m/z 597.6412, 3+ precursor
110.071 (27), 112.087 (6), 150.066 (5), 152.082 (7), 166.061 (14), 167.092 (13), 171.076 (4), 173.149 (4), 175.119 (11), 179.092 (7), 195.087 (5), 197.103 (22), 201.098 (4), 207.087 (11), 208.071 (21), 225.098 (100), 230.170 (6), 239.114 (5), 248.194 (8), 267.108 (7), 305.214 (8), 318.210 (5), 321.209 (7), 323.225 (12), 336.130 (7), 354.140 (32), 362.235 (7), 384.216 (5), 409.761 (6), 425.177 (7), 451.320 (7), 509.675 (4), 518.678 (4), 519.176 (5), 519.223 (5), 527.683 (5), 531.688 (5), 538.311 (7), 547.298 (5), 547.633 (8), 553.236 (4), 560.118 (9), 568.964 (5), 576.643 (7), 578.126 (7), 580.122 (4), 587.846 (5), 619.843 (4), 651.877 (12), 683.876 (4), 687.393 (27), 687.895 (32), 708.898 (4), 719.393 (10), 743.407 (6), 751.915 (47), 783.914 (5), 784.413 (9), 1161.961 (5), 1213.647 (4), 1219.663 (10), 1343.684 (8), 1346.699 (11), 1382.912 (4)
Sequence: SHEAQVQEM[Oxidation]RQK[TMTpro] 0.70; alternatively something unlisted 0.30
Neutral mass: 1789.902 Da
Identified fragments:
* 451.320 = y1
* 619.843 = y7++
* 683.876 = y8++
* 719.393 = y9++
* 783.914 = y10++
* 225.098 = b2
* 354.140 = b3
* 425.177 = b4
* 553.236 = b5
* 587.846 = y7-CH4SO++
* 651.877 = y8-CH4SO++
* 687.393 = y9-CH4SO++
* 751.915 = y10-CH4SO++
* 207.087 = b2-H2O
* 336.130 = b3-H2O
* 197.103 = a2
* 110.071 = H immonium
* 112.087 = R-NH3 immonium
* 305.214 = whole tag
* 687.895 = y9-CH4SO++ 13C
* 784.413 = y10++ 13C

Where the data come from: Sampled organism(s): Homo sapiens. Digestion: trypsin. Acquired on Orbitrap Exploris 480 with HCD.